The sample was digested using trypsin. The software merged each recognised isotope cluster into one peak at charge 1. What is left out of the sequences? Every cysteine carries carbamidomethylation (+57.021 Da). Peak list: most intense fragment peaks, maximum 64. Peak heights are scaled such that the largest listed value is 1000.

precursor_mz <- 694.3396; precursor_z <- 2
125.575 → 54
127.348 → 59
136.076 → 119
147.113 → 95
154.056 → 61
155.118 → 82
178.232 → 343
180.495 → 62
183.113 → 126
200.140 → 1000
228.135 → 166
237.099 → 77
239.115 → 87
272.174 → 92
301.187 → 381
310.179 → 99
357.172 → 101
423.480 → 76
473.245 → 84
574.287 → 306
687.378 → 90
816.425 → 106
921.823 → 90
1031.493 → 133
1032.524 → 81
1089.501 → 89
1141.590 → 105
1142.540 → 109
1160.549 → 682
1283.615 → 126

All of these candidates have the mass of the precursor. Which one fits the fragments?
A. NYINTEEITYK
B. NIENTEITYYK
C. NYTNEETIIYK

It is B, NIENTEITYYK.

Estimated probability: 99%
Peaks accounted for: {"136.076": "Imm-Y", "147.113": "y1", "200.140": "a2", "228.135": "b2", "310.179": "y2", "357.172": "b3", "473.245": "y3", "574.287": "y4", "687.378": "y5", "816.425": "y6", "1031.493": "y8", "1142.540": "y9-H2O", "1160.549": "y9"}